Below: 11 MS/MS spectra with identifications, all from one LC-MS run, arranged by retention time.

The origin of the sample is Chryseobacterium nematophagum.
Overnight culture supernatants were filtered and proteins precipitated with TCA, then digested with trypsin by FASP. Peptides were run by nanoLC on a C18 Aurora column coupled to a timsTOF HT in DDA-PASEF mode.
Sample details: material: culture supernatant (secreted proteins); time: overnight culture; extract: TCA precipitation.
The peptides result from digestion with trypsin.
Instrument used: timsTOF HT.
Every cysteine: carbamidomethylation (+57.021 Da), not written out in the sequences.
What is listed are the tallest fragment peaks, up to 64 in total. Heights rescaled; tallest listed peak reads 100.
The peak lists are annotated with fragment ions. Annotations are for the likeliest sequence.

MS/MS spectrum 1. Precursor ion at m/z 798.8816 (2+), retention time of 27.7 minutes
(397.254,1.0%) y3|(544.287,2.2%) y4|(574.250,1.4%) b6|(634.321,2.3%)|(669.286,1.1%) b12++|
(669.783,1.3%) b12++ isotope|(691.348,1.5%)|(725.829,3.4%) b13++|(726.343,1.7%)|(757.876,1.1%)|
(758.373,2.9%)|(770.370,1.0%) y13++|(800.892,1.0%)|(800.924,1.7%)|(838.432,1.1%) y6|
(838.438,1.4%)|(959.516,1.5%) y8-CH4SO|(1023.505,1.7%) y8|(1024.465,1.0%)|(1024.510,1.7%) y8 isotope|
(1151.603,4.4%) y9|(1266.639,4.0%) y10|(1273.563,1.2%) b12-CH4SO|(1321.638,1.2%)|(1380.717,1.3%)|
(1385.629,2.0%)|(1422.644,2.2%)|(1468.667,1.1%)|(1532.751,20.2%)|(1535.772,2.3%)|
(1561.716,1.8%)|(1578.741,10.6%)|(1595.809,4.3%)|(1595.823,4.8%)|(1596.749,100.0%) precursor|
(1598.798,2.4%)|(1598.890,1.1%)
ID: GSADDKGQFFM(ox)HLK
Probability: 0.90

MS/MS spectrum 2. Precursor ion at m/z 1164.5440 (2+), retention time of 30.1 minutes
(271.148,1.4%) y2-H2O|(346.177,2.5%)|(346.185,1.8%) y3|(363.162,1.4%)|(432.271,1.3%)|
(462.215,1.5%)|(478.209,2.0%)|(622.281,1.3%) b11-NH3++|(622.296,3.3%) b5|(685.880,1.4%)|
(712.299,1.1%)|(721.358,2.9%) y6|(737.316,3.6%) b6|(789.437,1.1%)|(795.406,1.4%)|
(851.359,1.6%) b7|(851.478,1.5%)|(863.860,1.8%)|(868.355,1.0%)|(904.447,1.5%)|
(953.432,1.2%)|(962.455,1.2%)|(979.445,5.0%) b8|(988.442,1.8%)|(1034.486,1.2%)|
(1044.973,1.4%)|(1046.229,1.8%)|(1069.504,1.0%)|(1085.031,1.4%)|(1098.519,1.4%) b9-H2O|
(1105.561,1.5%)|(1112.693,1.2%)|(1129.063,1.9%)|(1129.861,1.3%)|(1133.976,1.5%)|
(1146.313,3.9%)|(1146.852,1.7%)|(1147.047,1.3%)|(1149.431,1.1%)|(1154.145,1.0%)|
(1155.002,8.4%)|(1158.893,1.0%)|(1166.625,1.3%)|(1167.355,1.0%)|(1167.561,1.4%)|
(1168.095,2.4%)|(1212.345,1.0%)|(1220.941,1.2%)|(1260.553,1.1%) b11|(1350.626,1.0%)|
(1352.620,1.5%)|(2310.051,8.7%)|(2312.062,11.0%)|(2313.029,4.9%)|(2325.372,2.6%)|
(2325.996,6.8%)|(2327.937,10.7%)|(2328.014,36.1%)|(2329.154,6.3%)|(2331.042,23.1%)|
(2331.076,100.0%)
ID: IQQHDDNKHGSFEAFIDGNR
Probability: 0.90

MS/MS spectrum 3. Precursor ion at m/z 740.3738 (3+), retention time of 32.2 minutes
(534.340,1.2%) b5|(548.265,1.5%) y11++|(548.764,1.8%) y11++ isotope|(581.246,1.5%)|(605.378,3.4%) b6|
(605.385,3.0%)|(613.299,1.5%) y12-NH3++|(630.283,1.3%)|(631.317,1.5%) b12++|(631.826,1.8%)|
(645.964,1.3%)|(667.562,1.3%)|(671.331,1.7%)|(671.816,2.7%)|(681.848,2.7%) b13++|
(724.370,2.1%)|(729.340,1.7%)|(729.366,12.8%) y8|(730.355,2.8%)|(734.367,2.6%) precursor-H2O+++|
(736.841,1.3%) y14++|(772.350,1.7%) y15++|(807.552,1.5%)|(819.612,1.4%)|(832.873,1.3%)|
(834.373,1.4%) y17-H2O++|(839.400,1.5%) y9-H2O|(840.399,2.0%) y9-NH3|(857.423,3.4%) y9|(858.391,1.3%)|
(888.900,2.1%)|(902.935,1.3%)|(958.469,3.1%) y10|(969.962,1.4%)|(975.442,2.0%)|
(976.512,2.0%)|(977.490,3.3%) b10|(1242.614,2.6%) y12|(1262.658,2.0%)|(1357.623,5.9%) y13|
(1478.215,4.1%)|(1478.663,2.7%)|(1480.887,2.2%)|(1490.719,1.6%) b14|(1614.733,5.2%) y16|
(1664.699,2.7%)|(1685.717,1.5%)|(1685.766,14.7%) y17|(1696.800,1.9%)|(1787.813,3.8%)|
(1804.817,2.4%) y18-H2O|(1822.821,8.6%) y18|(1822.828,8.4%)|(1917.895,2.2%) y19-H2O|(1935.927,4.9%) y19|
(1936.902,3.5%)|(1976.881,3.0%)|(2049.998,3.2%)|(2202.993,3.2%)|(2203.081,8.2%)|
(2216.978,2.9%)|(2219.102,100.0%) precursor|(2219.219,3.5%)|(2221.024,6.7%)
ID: GLIIHAAADDFHTQPTGNAGGR
Probability: 0.99

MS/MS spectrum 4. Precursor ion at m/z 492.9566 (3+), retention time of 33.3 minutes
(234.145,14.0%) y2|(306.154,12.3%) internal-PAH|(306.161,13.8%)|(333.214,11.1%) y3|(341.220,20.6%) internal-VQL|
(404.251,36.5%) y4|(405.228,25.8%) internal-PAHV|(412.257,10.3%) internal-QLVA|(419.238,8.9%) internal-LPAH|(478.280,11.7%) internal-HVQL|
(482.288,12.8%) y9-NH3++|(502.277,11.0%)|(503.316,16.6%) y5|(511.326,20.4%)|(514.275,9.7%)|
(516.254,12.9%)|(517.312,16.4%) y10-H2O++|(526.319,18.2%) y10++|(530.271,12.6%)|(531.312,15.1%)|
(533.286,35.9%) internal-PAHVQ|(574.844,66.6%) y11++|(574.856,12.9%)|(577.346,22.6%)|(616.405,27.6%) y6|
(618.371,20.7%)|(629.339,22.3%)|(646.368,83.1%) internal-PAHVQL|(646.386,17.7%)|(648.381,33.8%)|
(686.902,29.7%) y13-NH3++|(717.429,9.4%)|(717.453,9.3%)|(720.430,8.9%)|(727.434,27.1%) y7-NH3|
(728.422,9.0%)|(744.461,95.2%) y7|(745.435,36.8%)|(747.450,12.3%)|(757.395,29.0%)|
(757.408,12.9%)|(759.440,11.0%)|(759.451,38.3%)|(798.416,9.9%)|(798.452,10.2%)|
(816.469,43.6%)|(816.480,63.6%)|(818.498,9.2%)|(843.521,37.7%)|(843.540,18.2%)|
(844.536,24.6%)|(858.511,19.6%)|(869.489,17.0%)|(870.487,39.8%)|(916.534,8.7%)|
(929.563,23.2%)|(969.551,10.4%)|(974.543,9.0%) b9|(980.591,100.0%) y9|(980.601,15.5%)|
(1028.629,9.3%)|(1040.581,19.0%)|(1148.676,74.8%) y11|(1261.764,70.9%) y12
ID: SQLPAHVQLVAVSK
Probability: 0.99

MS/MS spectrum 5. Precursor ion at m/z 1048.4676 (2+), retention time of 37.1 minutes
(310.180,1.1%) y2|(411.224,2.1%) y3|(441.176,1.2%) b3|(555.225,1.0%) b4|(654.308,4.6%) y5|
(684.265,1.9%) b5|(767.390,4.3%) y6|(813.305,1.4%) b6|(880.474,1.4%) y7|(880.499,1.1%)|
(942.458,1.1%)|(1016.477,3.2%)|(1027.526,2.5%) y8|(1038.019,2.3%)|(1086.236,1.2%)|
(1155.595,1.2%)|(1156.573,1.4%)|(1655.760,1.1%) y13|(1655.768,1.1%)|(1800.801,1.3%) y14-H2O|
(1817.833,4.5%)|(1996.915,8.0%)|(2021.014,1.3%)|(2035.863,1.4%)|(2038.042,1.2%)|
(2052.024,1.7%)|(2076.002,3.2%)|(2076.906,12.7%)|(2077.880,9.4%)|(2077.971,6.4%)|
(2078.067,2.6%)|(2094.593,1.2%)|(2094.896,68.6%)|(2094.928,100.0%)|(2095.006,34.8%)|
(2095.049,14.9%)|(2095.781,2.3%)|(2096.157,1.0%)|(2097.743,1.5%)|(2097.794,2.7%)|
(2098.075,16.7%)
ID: YNYNEEQQM(ox)LLNETYK
Probability: 0.90

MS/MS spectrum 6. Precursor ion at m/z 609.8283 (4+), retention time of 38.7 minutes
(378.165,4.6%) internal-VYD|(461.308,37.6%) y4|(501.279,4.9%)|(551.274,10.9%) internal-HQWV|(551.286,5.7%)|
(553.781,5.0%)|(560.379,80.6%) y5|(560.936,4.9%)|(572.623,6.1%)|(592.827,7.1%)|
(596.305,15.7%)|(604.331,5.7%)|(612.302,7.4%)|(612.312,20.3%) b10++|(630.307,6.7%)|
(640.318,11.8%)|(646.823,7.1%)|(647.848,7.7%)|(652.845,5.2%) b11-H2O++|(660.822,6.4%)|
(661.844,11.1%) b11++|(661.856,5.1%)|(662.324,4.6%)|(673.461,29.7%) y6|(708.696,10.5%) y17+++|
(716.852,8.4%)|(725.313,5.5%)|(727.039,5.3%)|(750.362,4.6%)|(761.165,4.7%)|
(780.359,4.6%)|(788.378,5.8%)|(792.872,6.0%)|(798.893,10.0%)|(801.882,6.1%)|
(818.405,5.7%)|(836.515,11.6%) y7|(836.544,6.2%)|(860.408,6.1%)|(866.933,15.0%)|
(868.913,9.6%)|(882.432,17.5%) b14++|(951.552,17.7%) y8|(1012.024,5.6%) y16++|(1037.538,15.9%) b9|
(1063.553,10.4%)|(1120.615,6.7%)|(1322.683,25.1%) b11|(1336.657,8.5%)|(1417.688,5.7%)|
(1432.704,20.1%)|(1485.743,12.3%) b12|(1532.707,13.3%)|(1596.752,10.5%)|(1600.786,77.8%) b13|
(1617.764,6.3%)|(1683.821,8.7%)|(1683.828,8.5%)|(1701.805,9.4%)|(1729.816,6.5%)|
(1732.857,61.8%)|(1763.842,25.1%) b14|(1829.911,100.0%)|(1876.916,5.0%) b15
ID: AKLTTEQHQWVYDYIVSVKK
Probability: 0.99

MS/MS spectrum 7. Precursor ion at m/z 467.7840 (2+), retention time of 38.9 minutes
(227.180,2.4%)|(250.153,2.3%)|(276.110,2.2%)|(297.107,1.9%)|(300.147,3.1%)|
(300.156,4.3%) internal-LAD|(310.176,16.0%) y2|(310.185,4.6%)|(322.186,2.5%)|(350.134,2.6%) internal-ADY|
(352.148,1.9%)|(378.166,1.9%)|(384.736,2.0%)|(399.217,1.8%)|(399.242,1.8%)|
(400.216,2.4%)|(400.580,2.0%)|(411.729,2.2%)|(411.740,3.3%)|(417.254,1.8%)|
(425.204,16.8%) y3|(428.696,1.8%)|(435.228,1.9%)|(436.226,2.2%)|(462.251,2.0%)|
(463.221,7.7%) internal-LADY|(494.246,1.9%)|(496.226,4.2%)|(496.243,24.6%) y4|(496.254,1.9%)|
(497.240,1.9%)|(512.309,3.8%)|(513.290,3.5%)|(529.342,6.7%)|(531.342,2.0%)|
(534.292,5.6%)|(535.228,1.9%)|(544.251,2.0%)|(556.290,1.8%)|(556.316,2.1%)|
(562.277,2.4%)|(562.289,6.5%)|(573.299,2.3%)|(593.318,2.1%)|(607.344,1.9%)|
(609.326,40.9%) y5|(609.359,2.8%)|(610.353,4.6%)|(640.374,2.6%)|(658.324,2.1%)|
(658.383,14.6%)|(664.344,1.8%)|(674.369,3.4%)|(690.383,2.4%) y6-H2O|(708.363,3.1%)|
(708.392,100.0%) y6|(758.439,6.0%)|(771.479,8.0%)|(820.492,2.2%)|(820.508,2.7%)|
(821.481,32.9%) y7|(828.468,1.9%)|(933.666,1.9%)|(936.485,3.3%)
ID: LLVLADYK
Probability: 0.99

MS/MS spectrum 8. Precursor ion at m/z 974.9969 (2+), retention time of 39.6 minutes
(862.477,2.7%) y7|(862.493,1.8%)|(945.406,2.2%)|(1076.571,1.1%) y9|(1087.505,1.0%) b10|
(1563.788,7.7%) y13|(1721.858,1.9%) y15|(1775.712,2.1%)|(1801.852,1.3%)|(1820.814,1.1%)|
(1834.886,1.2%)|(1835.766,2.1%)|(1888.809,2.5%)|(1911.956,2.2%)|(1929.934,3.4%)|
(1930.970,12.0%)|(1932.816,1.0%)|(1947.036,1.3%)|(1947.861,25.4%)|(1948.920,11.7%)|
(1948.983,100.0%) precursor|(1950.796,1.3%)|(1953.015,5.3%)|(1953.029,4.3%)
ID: LNGTPNEFVDSRPFLDK
Probability: 0.90

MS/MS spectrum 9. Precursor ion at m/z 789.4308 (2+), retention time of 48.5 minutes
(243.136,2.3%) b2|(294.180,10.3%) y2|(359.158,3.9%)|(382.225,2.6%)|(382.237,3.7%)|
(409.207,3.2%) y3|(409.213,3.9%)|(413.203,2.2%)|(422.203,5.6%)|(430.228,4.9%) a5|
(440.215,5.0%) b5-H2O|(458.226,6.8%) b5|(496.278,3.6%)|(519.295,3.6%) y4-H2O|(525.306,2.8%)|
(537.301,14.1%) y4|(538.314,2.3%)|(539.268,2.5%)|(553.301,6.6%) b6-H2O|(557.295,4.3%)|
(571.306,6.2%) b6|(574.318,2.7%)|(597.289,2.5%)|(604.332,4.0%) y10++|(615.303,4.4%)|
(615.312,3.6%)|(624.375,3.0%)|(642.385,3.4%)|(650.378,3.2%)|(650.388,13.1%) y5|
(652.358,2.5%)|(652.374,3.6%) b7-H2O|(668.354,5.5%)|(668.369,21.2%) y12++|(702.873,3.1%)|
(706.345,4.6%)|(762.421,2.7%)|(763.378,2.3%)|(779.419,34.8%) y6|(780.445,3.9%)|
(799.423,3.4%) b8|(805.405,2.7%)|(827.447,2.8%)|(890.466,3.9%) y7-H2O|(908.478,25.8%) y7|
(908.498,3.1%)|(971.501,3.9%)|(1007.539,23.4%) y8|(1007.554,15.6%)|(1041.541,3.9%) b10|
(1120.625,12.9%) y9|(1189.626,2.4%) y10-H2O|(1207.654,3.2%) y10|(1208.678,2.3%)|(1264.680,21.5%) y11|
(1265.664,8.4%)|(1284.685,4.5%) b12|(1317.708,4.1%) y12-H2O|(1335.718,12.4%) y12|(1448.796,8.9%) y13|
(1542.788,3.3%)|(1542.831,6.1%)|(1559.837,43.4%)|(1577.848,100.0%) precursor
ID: ELAGSLVEEIKDFK
Probability: 0.99

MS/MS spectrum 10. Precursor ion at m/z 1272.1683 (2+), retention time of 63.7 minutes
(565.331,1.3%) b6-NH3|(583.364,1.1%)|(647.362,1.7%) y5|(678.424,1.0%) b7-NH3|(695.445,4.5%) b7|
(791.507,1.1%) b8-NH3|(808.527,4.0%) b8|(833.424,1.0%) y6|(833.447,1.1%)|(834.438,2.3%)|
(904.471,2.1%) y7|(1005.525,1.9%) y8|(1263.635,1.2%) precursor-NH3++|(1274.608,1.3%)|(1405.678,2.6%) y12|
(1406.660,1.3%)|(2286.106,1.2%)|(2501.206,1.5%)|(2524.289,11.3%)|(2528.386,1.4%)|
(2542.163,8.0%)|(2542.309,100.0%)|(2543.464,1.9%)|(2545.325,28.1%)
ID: GLLNAILINDTPESSTAWNLCLK
Probability: 0.90

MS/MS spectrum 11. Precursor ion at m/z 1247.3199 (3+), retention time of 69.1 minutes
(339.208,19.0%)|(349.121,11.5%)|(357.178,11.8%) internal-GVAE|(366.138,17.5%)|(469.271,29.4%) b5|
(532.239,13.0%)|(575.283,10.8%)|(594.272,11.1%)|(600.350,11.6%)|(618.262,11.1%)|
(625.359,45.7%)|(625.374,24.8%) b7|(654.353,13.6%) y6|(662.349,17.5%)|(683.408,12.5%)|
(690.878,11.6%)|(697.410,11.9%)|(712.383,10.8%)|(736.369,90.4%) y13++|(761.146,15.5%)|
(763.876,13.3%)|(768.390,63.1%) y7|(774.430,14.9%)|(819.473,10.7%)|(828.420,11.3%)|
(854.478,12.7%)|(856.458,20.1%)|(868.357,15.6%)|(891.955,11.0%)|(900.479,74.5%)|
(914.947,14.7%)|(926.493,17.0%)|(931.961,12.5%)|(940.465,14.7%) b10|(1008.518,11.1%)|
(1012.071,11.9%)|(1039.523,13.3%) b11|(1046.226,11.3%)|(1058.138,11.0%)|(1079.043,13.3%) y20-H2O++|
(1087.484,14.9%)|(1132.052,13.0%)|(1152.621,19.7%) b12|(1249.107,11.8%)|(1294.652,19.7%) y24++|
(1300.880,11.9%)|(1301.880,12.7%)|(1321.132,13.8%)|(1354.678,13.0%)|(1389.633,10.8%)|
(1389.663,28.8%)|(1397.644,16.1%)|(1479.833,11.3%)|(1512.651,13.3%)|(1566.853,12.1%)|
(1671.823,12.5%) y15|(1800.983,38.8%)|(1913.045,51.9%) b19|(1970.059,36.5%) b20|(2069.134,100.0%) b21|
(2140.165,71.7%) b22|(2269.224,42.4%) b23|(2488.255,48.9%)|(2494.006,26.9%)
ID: NLVAAGVADEVLVQVSYAIGVAEPCGLYINTFGTTK
Probability: 0.90